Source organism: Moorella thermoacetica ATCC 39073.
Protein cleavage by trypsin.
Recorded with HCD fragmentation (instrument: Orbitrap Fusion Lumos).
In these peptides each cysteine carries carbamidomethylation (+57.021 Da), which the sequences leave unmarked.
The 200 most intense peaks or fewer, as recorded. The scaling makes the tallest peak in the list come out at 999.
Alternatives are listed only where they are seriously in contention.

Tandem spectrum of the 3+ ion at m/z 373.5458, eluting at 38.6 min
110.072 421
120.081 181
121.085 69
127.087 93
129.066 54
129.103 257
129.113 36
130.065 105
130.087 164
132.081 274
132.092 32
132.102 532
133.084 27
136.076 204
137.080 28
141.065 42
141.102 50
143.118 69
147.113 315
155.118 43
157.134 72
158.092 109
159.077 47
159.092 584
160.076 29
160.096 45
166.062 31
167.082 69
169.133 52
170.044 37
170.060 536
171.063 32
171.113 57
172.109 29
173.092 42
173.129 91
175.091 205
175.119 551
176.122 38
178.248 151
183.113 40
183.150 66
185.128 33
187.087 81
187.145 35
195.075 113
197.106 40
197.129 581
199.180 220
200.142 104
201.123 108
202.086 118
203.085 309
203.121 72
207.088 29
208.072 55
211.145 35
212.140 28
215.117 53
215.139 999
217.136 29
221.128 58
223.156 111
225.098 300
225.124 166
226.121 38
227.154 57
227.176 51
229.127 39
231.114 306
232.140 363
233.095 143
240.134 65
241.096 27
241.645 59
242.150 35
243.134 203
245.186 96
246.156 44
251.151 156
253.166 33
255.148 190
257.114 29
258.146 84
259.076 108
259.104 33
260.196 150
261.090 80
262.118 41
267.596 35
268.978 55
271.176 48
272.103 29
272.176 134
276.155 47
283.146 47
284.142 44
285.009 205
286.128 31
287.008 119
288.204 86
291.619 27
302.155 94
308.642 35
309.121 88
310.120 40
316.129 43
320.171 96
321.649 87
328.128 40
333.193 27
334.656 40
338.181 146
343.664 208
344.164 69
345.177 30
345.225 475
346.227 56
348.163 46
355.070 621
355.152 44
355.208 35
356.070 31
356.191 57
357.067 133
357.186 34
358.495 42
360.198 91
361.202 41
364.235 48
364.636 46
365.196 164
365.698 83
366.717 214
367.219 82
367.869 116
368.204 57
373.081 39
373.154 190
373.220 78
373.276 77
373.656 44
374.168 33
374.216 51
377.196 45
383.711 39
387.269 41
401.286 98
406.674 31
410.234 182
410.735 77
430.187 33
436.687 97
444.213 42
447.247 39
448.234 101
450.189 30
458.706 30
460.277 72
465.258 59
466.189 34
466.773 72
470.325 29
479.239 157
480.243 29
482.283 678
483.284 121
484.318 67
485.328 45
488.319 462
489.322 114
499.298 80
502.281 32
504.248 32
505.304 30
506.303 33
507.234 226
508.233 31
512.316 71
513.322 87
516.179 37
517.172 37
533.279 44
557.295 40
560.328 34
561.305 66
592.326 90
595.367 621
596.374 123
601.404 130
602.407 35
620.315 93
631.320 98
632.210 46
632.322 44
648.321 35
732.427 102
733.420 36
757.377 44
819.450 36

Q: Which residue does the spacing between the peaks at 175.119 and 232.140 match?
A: Between the peaks lies a gap of 57.021, matching glycine (G), for which the residue mass is 57.021.

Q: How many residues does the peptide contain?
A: 9 residues in total.

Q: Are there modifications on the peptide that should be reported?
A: No, none.

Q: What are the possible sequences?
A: WLSHLHLGR (99%)

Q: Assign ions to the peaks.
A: immonium H (110.072) | immonium R (129.113) | y1-NH3 (158.092) | immonium W (159.092) | immonium W isotope (160.096) | y1 (175.119) | y1 isotope (176.122) | y2-NH3 (215.117) | y2 (232.140) | y4++ (241.645) | a2 (272.176) | internal LSH-H2O (320.171) | internal LSH (338.181) | y3 (345.225) | y3 isotope (346.227) | internal LHL (364.235) | y6++ (366.717) | y6++ isotope (367.219) | prec-NH3+++ (367.869) | prec-NH3+++ isotope (368.204) | y7++ (410.234) | y7++ isotope (410.735) | y4-NH3 (465.258) | y8++ (466.773) | y4 (482.283) | y4 isotope (483.284) | y5 (595.367) | y5 isotope (596.374) | y6 (732.427)
Probable co-eluting peptide: GSLSILR (2+, m/z 373.23): b3 (258.146) | y2 (288.204) | b4 (345.177) | y3 (401.286) | y4 (488.319) | y5 (601.404)